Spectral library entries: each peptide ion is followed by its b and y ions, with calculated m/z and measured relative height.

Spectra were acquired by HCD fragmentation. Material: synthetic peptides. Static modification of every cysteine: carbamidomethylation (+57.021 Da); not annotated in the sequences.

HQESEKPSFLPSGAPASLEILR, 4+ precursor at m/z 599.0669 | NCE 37
175.119	30	y_1
266.125	24	b_2
288.203	8	y_2
395.167	7	b_3
401.287	24	y_3
449.771	43	y_8++
462.215	2	b_8++
482.199	3	b_4
530.330	55	y_4
535.749	12	b_9++
592.291	26	b_10++
611.242	14	b_5
643.414	30	y_5
684.333	2	b_12++
712.844	15	b_13++
730.446	100	y_6
739.337	17	b_6
748.362	22	b_14++
801.483	64	y_7
898.536	56	y_8
1026.594	2	y_10
1070.490	3	b_9
1183.574	9	b_10

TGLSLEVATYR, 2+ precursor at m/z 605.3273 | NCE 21
159.076	13	b_2
175.119	5	y_1
272.160	44	b_3
338.182	11	y_2
359.193	27	b_4
439.230	31	y_3
469.751	4	y_8++
472.277	21	b_5
510.267	53	y_4
526.293	30	y_9++
554.803	4	y_10++
601.319	23	b_6
609.336	56	y_5
700.388	17	b_7
738.378	100	y_6
771.425	12	b_8
851.462	50	y_7
872.472	4	b_9
938.494	99	y_8
1035.536	1	b_10
1051.578	8	y_9
1108.600	3	y_10

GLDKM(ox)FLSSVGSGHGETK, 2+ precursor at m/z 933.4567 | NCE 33
147.113	14	y_1
171.113	18	b_2
248.160	25	y_2
286.140	9	b_3
377.203	5	y_3
414.235	27	b_4
434.225	53	y_4
561.270	22	b_5
571.283	35	y_5
628.305	31	y_6
708.339	16	b_6
715.337	26	y_7
772.358	85	y_8
790.891	11	y_15++
809.880	5	b_16++
821.423	14	b_7
871.427	30	y_9
908.455	3	b_8
958.459	46	y_10
1045.491	100	y_11
1094.555	3	b_10
1158.575	46	y_12
1305.643	51	y_13
1452.679	11	y_14

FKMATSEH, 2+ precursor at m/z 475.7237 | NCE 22
156.077	15	y_1
276.171	42	b_2
285.119	2	y_2
338.142	1	y_6++
372.151	4	y_3
402.189	19	y_7++
407.211	10	b_3
473.199	10	y_4
478.248	3	b_4
544.236	24	y_5
579.296	1	b_5
666.328	1	b_6
675.277	100	y_6
795.371	6	b_7
803.372	2	y_7

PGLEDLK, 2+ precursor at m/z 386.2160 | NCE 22
147.113	16	y_1
155.081	10	b_2
260.197	100	y_2
268.166	8	b_3
309.179	1	y_5++
375.224	3	y_3
397.208	10	b_4
504.266	5	y_4
512.235	92	b_5
617.350	13	y_5
625.319	2	b_6
674.372	57	y_6

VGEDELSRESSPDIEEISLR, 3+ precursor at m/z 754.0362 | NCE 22
157.097	12	b_2
175.119	8	y_1
286.140	10	b_3
288.203	4	y_2
375.235	18	y_3
401.167	8	b_4
430.248	4	y_7++
443.717	4	b_8++
488.319	12	y_4
508.238	9	b_9++
530.209	6	b_5
536.288	100	y_9++
551.754	8	b_10++
579.804	15	y_10++
595.270	27	b_11++
617.362	19	y_5
643.293	5	b_6
701.310	22	b_13++
730.325	5	b_7
746.404	45	y_6
757.852	10	b_14++
765.892	6	y_13++
809.408	34	y_14++
822.373	11	b_15++
859.488	14	y_7
865.950	21	y_15++
886.895	6	b_16++
930.471	15	y_16++
974.515	8	y_8
987.984	22	y_17++
1015.469	7	b_9
1052.506	8	y_18++
1071.568	34	y_9
1081.016	27	y_19++
1102.501	8	b_10
1158.600	4	y_10
1189.533	34	b_11

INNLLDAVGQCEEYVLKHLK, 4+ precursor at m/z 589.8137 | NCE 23
147.113	1	y_1
228.134	2	b_2
260.197	1	y_2
342.177	3	b_3
397.256	1	y_3
440.232	1	y_10+++
450.787	1	y_7++
455.261	8	b_4
482.919	2	y_11+++
501.926	12	y_12+++
515.308	1	y_8++
534.948	11	y_13+++
558.628	4	y_14+++
568.345	3	b_5
579.830	4	y_9++
596.970	1	y_15+++
634.664	1	y_16+++
659.845	20	y_10++
672.359	1	y_17+++
683.372	8	b_6
723.874	10	y_11++
737.381	12	b_19+++
752.385	100	y_12++
754.409	17	b_7
801.919	12	y_13++
837.438	6	y_14++
853.478	2	b_8
894.951	9	y_15++
951.493	2	y_16++

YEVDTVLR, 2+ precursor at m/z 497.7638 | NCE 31
175.119	8	y_1
244.663	1	y_4++
288.203	4	y_2
293.113	47	b_2
351.711	1	y_6++
387.271	5	y_3
392.182	1	b_3
488.319	34	y_4
507.209	1	b_4
603.346	46	y_5
608.256	1	b_5
702.414	100	y_6
831.457	26	y_7

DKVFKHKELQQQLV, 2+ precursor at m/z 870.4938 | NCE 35
118.086	16	y_1
231.170	22	y_2
244.129	93	b_2
343.198	100	b_3
359.229	9	y_3
487.287	5	y_4
490.266	44	b_4
561.817	4	y_9++
563.324	11	b_9++
618.361	42	b_5
627.354	36	b_10++
691.383	63	b_11++
755.412	100	b_12++
755.420	100	b_6
811.954	36	b_13++
883.515	21	b_7
985.568	14	y_8
1012.557	14	b_8
1122.627	31	y_9
1125.641	26	b_9
1250.722	11	y_10
1253.700	27	b_10
1381.759	8	b_11
1397.790	4	y_11

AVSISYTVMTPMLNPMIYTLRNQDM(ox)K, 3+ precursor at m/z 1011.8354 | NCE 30
147.113	12	y_1
171.113	38	b_2
258.145	61	b_3
294.148	52	y_2
458.261	8	b_5
763.379	26	y_12++
820.400	22	y_13++
876.942	22	y_14++
920.462	12	y_7
990.989	100	y_16++
1021.510	25	y_8
1041.513	58	y_17++
1107.033	47	y_18++
1156.567	22	y_19++
1184.573	36	y_9
1207.091	21	y_20++
1332.139	21	y_22++
1525.750	58	y_12

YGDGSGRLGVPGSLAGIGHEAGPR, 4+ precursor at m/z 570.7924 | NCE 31
175.119	46	y_1
221.092	32	b_2
329.193	15	y_3
333.670	24	y_6++
336.119	12	b_3
362.180	36	y_7++
400.230	40	y_4
440.234	67	y_14+++
447.233	41	y_9++
482.752	47	y_10++
529.273	32	y_5
539.294	22	y_11++
582.810	18	y_12++
611.320	31	y_13++
649.017	29	y_21+++
659.847	49	y_14++
666.332	39	y_6
687.359	24	y_22+++
706.366	46	y_23+++
723.353	100	y_7
836.437	22	y_8
863.401	20	b_9
893.459	76	y_9
962.469	34	b_10
964.496	47	y_10

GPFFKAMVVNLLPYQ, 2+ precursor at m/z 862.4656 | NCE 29
147.076	39	y_1
310.140	19	y_2
407.193	100	y_3
520.277	11	y_4
546.289	9	b_10++
602.831	7	b_11++
779.391	6	b_7
977.528	12	b_9
1091.571	9	b_10
1204.655	11	b_11
1317.739	42	b_12

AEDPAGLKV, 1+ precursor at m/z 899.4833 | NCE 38
201.087	30	b_2
246.181	100	y_2
316.114	57	b_3
359.265	10	y_3
413.167	10	b_4
416.287	22	y_4
487.324	9	y_5
541.225	48	b_6
584.377	63	y_6

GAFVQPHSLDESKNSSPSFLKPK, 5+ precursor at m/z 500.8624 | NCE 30
129.066	60	b_2
147.113	43	y_1
244.166	100	y_2
276.134	24	b_3
316.710	10	y_5++
372.261	47	y_3
375.203	18	b_4
408.753	56	y_7++
469.248	10	b_9++
485.345	37	y_4
504.248	8	b_14+++
552.806	11	y_10++
616.854	7	y_11++
632.413	43	y_5
634.330	45	y_17+++
660.370	14	y_12++
666.681	92	y_18+++
719.445	29	y_6
724.891	14	y_13++
737.373	7	b_7
742.390	10	y_20+++
782.404	19	y_14++
816.498	62	y_7
882.462	33	y_16++
903.530	9	y_8
950.992	9	y_17++
990.562	18	y_9
999.518	10	y_18++
1104.605	13	y_10